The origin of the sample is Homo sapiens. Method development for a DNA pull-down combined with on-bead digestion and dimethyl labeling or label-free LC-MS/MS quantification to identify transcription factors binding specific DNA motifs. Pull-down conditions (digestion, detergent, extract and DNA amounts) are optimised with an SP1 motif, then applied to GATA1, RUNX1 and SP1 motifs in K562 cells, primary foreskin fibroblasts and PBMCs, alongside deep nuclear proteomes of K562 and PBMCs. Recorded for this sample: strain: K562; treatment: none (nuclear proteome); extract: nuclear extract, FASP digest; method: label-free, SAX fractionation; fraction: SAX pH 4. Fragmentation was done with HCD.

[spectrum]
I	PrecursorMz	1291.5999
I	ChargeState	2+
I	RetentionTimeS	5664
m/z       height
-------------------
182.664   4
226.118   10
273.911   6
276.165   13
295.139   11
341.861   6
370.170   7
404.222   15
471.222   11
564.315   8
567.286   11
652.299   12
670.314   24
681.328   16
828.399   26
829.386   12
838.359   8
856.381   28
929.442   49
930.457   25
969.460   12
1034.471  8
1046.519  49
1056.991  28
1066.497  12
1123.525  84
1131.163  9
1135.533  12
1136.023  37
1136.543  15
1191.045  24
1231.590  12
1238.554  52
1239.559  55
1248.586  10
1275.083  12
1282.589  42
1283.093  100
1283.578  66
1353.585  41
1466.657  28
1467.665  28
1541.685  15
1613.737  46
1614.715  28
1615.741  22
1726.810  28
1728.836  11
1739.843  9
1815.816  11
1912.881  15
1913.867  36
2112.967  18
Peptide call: SPQGTAQGELFLDDGHTFNYQTR
Certainty: very high, 99%
Monoisotopic mass: 2581.1833 Da; Error: +0.7 ppm; Backbone bonds with an ion: 17 of 22; Source protein: Neutral alpha-glucosidase AB (GANAB, Q14697); Organism: Homo sapiens; Precursor neutral mass: 2581.185 Da; Order not fixed by the main ion series: S1-Q3, A6-Q7, G8-E9, T22-R23
Fragment matches: internal PQ = 226.118 | y2+ = 276.165 | b3-H2O+ = 295.139 | b4+ = 370.170 | y3+ = 404.222 | b5+ = 471.222 | y4+ = 567.286 | b7-H2O+ = 652.299 | b7+ = 670.314 | y5+ = 681.328 | y6+ = 828.399 | b9-H2O+ = 838.359 | b9+ = 856.381 | y7+ = 929.442 | b10+ = 969.460 | y8+ = 1066.497 | y9+ = 1123.525 | y20++ = 1135.533 | y21-NH3++ = 1191.045 | y10+ = 1238.554 | y22-NH3++ = 1239.559 | prec-H2O++ = 1282.589 | prec-NH3++ = 1283.093 | y11+ = 1353.585 | y12+ = 1466.657 | y12+ isotope = 1467.665 | y13+ = 1613.737 | y14+ = 1726.810 | y16+ = 1912.881